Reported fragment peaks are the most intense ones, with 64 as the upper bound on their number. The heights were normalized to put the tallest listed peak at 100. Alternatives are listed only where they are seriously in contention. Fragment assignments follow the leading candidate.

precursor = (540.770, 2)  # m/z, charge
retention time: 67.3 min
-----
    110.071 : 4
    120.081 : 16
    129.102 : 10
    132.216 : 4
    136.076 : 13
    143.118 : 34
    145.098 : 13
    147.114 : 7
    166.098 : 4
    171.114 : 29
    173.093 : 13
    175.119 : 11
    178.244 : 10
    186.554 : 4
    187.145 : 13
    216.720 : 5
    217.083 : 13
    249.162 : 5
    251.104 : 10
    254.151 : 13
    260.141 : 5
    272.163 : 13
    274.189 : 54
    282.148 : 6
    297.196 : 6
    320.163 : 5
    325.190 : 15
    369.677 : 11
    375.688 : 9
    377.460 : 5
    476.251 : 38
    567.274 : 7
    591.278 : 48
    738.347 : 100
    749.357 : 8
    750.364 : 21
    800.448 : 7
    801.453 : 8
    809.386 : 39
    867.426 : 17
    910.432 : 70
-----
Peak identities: 175.119 -> y1 +R, 274.189 -> y2 +V, 476.251 -> y4 +SD, 591.278 -> y5 +N(+0.98), 738.347 -> y6 +F, 369.677 -> y6^2, 809.386 -> y7 +A, 910.432 -> y8 +T, 171.114 -> b2 +AV, 272.163 -> b3 +T, 254.151 -> b3-18, 325.190 -> b4-18, 143.118 -> a2, 145.098 -> internal TA-28, 173.093 -> internal TA, 320.163 -> internal TAF, 120.081 -> immonium F
Matches: {"AVTAFN(+0.98)SDVR": "99%"}
Elemental formula: C46H73N13O17
Intensity explained: 72%
Bond coverage: 7 of 9
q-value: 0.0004
Protein's organism: Caenorhabditis elegans
Neutral mass: 1079.525 Da
Order taken from the database: A1-V2, S7-D8

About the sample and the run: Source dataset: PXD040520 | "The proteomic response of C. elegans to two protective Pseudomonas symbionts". The sample was taken from Caenorhabditis elegans. Sample conditions: material: whole body; genotype: wild type; treatment: Pseudomonas lurida MYb11; time: 12 h post L4 (young adult); medium: peptone-free medium plates. Proteins were subjected to digestion with trypsin. Instrument: Orbitrap Fusion Lumos; fragmentation: HCD.